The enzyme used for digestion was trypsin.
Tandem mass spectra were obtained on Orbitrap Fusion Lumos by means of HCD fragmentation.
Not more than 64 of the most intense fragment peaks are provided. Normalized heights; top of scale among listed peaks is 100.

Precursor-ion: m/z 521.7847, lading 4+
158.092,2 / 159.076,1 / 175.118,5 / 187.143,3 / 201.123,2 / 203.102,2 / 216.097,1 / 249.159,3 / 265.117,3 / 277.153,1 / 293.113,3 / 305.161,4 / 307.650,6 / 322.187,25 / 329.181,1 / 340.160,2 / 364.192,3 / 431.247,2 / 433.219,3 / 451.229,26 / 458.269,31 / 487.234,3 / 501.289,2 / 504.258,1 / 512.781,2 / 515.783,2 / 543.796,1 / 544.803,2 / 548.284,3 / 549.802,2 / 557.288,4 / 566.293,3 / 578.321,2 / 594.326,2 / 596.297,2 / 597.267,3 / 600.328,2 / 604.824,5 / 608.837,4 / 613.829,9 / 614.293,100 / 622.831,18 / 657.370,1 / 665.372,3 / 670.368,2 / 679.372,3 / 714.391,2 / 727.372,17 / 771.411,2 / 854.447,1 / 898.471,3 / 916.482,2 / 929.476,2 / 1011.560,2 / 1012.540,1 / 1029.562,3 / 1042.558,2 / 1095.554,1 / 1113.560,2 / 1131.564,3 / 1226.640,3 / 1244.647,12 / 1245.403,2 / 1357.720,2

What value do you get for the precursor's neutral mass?
From (m/z − 1.00728) × 4 we get 2083.110 Da.

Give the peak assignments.
  175.118 y1
  322.187 y2
  451.229 y3
  614.293 y4
  307.650 y4++
  727.372 y5
  364.192 y5++
  203.102 b2
  340.160 b3
  487.234 b4
  714.391 b6
  916.482 b8
  1029.562 b9
  594.326 b11++
  1244.647 b12
  622.831 b12++
  1357.720 b13
  679.372 b13++
  158.092 y1-NH3
  305.161 y2-NH3
  433.219 y3-H2O
  597.267 y4-NH3
  898.471 b8-H2O
  1011.560 b9-H2O
  1012.540 b9-NH3
  549.802 b10-H2O++
  1226.640 b12-H2O
  613.829 b12-H2O++
  670.368 b13-H2O++
  1042.558 parent++
  159.076 int SA
  201.123 int VT
  216.097 int SAG
  249.159 int IY-CO
  265.117 int YE-CO
  277.153 int IY
  293.113 int YE
  329.181 int ISAG

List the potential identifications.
{"TTHFKVTTISAGLIYEFR": "99%"}

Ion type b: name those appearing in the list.
b2, b3, b4, b6, b8, b9, b11, b12 and b13.

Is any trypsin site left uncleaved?
Uncut after K5; total 1.

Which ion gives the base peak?
The signal at m/z 614.293 corresponds to y4, namely the last 4 residues (YEFR), charge 1+.